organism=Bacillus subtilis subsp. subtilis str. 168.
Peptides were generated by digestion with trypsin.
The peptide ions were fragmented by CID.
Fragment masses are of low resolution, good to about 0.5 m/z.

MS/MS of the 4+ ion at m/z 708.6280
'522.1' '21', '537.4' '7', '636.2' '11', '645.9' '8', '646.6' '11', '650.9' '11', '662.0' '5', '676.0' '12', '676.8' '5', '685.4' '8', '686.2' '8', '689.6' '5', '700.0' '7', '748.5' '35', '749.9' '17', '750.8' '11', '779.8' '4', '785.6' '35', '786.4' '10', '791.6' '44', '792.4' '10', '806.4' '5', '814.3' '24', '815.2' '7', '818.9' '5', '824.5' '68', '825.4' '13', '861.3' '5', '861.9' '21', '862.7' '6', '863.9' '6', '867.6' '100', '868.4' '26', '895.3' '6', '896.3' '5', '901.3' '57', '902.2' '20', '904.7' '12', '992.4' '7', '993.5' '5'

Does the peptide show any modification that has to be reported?
No, there is none to report.

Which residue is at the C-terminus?
Arginine, i.e. R.

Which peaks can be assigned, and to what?
867.6	y21+++
824.5	y20+++
791.6	y19+++
748.5	y18+++
814.3	y13++
522.1	y8++
749.9	y12++
636.2	y10++
685.4	y11++

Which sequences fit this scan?
MTEVEMKEQVQEVLDKLRPFLLR
Reliability: 99%

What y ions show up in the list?
y8, y10, y11, y12, y13, y18, y19, y20 and y21.